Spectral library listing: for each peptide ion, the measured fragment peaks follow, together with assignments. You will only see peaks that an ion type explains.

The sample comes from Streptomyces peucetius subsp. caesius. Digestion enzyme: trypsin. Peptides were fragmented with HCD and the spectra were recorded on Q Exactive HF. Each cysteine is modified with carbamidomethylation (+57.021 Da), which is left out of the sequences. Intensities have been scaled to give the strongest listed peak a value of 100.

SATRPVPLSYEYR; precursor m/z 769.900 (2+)
112.0873 13 imm R-NH3
131.0816 6 a2
136.0757 30 imm Y
158.0924 14 y1-NH3
159.0766 10 b2
169.1341 10 internal-PV-CO
175.1190 40 y1
197.1292 8 internal-PV
321.1553 16 y2-NH3
338.1821 100 y2
388.2307 10 a4
416.2254 33 b4
584.3496 7 a6
612.3511 16 b6
631.8289 7 y10-NH3++
760.8981 16 p-H2O++
761.4033 22 p-H2O++ isotope
927.4526 44 y7
1072.5867 7 b10
1073.5854 8 b10 isotope
1123.5796 84 y9
1173.6246 19 a11
1201.6217 66 b11
Probability: 0.99